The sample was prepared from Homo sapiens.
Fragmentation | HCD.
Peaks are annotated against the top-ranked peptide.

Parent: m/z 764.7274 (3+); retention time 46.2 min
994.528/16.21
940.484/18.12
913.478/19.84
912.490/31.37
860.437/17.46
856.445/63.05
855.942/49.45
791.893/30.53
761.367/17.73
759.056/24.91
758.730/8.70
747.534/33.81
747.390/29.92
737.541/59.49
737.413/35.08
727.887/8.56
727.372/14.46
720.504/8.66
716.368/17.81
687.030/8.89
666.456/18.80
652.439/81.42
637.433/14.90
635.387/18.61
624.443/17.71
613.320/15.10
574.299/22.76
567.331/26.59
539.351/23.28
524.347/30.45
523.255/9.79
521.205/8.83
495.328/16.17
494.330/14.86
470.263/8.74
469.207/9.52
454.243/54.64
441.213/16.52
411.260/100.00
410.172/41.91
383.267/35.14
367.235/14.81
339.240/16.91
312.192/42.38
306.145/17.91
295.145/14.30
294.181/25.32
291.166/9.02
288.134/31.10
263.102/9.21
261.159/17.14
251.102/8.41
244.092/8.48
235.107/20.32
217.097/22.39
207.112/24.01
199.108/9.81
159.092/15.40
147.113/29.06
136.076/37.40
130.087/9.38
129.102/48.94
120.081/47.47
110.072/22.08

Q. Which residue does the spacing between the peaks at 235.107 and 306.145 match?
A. For a gap of 71.038, the match is alanine (A), with residue mass 71.037.

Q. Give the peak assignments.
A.
mz,ion
147.113,y1 +K
291.166,y3 +GS
574.299,y5 +PW
940.484,y9
613.320,y11(2+) +ER
727.372,y13(2+) +VE
791.893,y14(2+) +E
855.942,y15(2+) +K
912.490,y16(2+) +I
235.107,b2 +FS
306.145,b3 +A
469.207,b4 +Y
129.102,y1-H2O
130.087,y1-NH3
217.097,b2-H2O
288.134,b3-H2O
716.368,b12-H2O(2+)
207.112,a2
441.213,a4
758.730,prec-H2O(3+)
759.056,prec-NH3(3+)
454.243,ERPA internal
120.081,Imm-F
136.076,Imm-Y
159.092,Imm-W
856.445,y15(2+) M+1

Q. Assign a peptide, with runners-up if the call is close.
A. FSAYIKEVEERPAPTPWGSK
Confidence: confident

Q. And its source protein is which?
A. Actin-related protein 2/3 complex subunit 1B (ARPC1B, O15143), residues 169 to 188.

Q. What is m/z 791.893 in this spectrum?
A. At m/z 791.893: y14(2+), corresponding to the last 14 residues (EVEERPAPTPWGSK), charge 2+.

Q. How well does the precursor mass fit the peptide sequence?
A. The theoretical value, m/z 764.7268, yields a relative error of +0.8 ppm.

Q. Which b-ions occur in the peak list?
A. b2, b3 and b4.